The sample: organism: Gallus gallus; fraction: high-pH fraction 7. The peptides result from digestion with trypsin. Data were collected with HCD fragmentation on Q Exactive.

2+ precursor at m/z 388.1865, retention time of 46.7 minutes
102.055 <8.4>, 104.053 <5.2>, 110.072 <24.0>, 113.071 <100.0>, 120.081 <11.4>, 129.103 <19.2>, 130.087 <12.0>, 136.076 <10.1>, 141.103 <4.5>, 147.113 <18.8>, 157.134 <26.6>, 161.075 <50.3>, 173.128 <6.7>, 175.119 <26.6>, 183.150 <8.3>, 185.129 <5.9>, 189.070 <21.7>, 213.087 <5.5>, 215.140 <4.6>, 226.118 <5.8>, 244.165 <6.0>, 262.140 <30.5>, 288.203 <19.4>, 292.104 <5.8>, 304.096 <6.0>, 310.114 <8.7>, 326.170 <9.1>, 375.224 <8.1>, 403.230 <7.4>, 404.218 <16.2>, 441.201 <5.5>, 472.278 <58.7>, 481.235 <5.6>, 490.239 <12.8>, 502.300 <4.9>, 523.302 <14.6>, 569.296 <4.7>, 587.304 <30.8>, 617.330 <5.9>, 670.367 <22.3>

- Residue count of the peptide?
  The peptide is 7 residues long.

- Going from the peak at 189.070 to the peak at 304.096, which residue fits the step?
  That is a gap of 115.026, so it matches aspartate (D) (residue mass 115.027).

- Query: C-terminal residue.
  Lysine, K.

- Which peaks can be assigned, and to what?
  147.113: y1 +K | 262.140: y2 +D | 375.224: y3 +I | 472.278: y4 +P | 587.304: y5 +D | 189.070: b2 +GM | 304.096: b3 +D | 129.103: y1-H2O | 130.087: y1-NH3 | 569.296: y5-H2O | 161.075: a2 | 326.170: internal-DPI | 441.201: internal-DPID | 104.053: imm. M

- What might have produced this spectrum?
  GMDPIDK
Assignment confidence: 99%

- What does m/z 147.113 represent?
  Peak at m/z 147.113, assigned y1: the last residue (K), charge 1+.

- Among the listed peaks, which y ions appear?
  y1, y2, y3, y4 and y5.